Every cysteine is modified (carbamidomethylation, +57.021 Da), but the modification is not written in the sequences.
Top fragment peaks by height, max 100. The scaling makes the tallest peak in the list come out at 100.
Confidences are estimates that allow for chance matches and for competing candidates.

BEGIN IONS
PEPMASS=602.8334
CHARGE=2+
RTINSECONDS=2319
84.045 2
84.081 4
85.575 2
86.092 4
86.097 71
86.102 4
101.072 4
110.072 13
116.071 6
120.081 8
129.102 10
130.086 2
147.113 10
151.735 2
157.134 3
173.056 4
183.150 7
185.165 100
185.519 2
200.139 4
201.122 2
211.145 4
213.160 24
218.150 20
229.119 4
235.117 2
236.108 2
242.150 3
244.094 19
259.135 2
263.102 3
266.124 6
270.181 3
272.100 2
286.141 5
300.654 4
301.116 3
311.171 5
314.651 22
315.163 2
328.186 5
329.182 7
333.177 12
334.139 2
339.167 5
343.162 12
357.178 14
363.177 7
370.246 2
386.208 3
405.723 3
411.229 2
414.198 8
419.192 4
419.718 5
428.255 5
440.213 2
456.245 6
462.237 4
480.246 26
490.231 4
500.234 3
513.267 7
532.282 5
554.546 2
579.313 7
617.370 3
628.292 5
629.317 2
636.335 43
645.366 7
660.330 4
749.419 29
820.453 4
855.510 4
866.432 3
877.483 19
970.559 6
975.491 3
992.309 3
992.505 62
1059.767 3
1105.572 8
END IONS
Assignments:
mz,ion
147.113,y1
218.150,y2
333.177,y3
480.246,y4
579.313,y5
636.335,y6
749.419,y7
820.453,y8
877.483,y9
992.505,y10
213.160,b2
328.186,b3
456.245,b5
129.102,y1-H2O
130.086,y1-NH3
200.139,y2-H2O
201.122,y2-NH3
315.163,y3-H2O
462.237,y4-H2O
185.165,a2
173.056,int DG
229.119,int LD
242.150,int GAI
244.094,int DGA
263.102,int FD
270.181,int IGV
286.141,int LDG
334.139,int FDA
357.178,int LDGA
419.192,int GVFD
84.081,immonium K-NH3
86.097,immonium L/I
120.081,immonium F
Proposed peptides:
1. VLDGAIGVFDAK, 0.99
PTMs: none
Intensity explained: 69%
Cleavages seen: 10 of 11
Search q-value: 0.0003
Species: Anaerostipes caccae
Residues the ladder does not order: V1-L2

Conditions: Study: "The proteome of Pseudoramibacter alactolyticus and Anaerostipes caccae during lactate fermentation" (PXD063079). The study covers Anaerostipes caccae and Pseudoramibacter alactolyticus. Sample details: material: cells; time: mid-exponential phase. Digested with trypsin. Fragmentation: HCD; instrument: Q Exactive.